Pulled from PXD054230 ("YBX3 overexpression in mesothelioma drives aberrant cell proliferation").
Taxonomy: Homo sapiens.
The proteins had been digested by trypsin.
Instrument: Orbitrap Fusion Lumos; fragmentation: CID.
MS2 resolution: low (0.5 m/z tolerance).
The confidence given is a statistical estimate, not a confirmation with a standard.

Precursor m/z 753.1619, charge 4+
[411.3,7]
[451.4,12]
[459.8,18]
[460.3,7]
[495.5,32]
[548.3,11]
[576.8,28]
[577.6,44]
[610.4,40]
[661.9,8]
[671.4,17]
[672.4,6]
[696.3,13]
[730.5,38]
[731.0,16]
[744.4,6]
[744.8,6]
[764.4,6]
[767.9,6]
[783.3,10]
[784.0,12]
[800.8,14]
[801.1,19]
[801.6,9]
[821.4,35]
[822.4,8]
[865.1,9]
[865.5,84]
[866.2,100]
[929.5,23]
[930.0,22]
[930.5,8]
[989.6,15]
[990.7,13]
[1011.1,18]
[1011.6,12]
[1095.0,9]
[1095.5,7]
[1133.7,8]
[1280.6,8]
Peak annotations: y1+ +K[TMTpro] at 451.4, y11++ at 767.9, y13++ +PV at 865.5, y13+++ at 577.6, y14++ +Q at 930.0, y15++ +Y at 1011.1, y17++ +PA at 1095.0, y20+++ +PGG at 801.1, b3+ +[TMTpro]-AYA at 610.4, b5+ +PG at 764.4, b6+ +G at 821.4, b6++ at 411.3, b7++ +P at 459.8, b8+ +A at 989.6, b8++ at 495.5, b9++ +Y at 576.8, b10+ +Q at 1280.6, b6+ M+1 at 822.4
Rank 1: [TMTpro]-AYAPGGPAYQPVVEAFGTDILHK[TMTpro]
Est. probability: 0.90
Modified residues: a TMTpro tag on the N-terminus and a TMTpro tag on K23; Chemical formula: C128[13C]14H215N29[15N]4O38; Precursor mass error: -2.4 ppm; Backbone bonds with an ion: 9 of 22; Protein's organism: Homo sapiens; Observed mass: 3008.618 Da; Stretches of unproven order: A1-A3, P4-G5, P11-V12, V13-H22